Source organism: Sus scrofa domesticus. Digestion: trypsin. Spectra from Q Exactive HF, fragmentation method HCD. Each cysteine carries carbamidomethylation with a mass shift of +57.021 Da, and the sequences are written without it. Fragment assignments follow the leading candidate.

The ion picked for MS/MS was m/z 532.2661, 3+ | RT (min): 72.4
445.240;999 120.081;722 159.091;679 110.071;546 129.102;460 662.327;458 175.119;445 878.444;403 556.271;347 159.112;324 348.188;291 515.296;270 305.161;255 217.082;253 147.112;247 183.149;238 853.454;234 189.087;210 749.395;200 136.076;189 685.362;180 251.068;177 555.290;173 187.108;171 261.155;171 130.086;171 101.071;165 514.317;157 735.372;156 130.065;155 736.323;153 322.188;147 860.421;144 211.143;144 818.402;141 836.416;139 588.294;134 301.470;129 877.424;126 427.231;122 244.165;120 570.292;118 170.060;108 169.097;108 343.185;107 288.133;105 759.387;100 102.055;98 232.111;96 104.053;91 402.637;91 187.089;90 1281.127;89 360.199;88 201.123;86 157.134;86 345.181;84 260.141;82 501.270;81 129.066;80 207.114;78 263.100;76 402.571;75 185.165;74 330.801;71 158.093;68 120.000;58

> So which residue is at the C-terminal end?
Lysine, written K.

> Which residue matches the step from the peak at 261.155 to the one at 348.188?
Here the gap is 87.033, a match for serine (S) with its residue mass of 87.032.

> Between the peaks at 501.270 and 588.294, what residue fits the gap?
Difference 87.024, in line with serine (S) (residue mass 87.032).

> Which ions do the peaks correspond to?
  147.112 y1
  261.155 y3
  348.188 y4
  445.240 y5
  759.387 y7
  860.421 y8
  345.181 b3
  501.270 b5
  588.294 b6
  735.372 b7
  836.416 b8
  129.102 y1-H2O
  130.086 y1-NH3
  187.108 y2-NH3
  427.231 y5-H2O
  555.290 y6-H2O
  556.271 y6-NH3
  570.292 b6-H2O
  818.402 b8-H2O
  101.071 imm. Q
  102.055 imm. E
  120.081 imm. F
  159.091 imm. W

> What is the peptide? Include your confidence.
KSEGVSFTWQPSGGK (prob. 99%)

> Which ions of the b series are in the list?
b3, b5, b6, b7 and b8.

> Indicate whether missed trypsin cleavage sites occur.
It contains 1, located after K1.

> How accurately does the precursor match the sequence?
Taking 532.2669 as the calculated m/z, the error equals -1.4 ppm.

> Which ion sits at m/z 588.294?
The ion at m/z 588.294 is b6, corresponding to the first 6 residues (KSEGVS), charge 1+.